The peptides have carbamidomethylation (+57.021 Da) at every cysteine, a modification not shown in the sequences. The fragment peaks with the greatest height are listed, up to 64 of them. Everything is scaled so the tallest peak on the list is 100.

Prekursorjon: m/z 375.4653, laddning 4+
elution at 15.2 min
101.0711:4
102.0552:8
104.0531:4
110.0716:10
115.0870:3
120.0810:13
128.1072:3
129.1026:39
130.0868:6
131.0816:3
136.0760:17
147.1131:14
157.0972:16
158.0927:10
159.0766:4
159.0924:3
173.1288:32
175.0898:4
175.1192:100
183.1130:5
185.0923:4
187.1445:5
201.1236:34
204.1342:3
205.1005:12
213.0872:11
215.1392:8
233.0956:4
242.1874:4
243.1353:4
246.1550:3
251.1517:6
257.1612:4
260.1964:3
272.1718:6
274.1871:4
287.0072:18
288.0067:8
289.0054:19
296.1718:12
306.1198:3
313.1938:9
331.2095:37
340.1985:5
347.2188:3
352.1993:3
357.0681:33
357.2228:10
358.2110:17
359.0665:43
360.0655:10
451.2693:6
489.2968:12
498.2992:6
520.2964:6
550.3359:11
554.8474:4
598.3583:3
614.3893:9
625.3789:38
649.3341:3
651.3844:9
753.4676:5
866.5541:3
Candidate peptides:
1) TMASLELKPQKPR	0.99
Mods: none; Precursor mass error: -1.1 ppm; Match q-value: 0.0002; Protein: Chemotaxis phosphatase CheX-like domain-containing protein (VC_0377, Q9KUY1); Protein's organism: Vibrio cholerae; Observed mass: 1497.832 Da; Stretches of unproven order: T1-M2, P9-K11
Annotation:
immonium Q: 101.0711
immonium E: 102.0552
immonium M: 104.0531
y1-NH3+: 158.0927
y1+: 175.1192
a2+: 205.1005
b2+: 233.0956
y2+: 272.1718
y5++: 313.1938
int PQKP: 451.2693
y8-H2O++: 489.2968
y8++: 498.2992
y9++: 554.8474
y10++: 598.3583
y5+: 625.3789
y6+: 753.4676
y7+: 866.5541

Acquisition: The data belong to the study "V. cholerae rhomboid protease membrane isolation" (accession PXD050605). The sample originates from Vibrio cholerae O1 biovar El Tor str. N16961. Sample details: strain: N16961; material: membrane fraction; fraction: gel band 10. Digested with trypsin. Instrument for these spectra: Orbitrap Fusion Lumos.